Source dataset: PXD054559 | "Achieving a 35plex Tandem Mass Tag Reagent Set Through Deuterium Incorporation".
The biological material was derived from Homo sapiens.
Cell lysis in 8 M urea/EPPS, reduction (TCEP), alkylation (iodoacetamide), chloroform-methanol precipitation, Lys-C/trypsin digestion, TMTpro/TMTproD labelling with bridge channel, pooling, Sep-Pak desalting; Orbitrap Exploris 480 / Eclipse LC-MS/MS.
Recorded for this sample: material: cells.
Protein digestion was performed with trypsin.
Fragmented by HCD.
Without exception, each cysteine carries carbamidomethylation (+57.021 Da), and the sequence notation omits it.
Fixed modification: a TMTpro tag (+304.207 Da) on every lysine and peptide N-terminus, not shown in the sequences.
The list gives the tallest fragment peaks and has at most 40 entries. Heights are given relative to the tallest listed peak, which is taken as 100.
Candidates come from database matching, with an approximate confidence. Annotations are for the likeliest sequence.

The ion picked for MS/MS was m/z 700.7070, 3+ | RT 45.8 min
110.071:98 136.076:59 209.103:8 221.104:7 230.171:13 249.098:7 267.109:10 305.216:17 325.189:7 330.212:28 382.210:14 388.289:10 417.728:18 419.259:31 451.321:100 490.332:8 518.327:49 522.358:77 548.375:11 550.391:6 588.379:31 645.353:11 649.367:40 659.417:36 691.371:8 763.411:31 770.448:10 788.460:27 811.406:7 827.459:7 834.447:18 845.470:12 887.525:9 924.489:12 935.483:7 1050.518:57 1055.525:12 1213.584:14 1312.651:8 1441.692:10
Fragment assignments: 451.321 = y1+, 522.358 = y2+, 659.417 = y3+, 330.212 = y3++, 788.460 = y4+, 887.525 = y5+, 419.259 = b1+, 518.327 = b2+, 649.367 = b3+, 763.411 = b4+, 834.447 = b5+, 1050.518 = b7+, 1213.584 = b8+, 1312.651 = b9+, 1441.692 = b10+, 770.448 = y4-H2O+, 490.332 = a2+, 209.103 = int(HA), 249.098 = int(EH-H2O), 267.109 = int(EH), 110.071 = Imm-H, 136.076 = Imm-Y, 305.216 = cleaved tag
Suggested sequence: NVMNATDYVEHAK (firm)
PTMs: only the fixed ones
Elemental formula: C79[13C]14H148N20[15N]4O28S
Theoretical neutral mass: 2099.0967 Da
Precursor error: +1.2 ppm
Explained intensity: 80%
Bonds covered: 11 of 12
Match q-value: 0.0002
Species: Homo sapiens
Measured neutral mass: 2099.099 Da
Order not fixed by the main ion series: T6-D7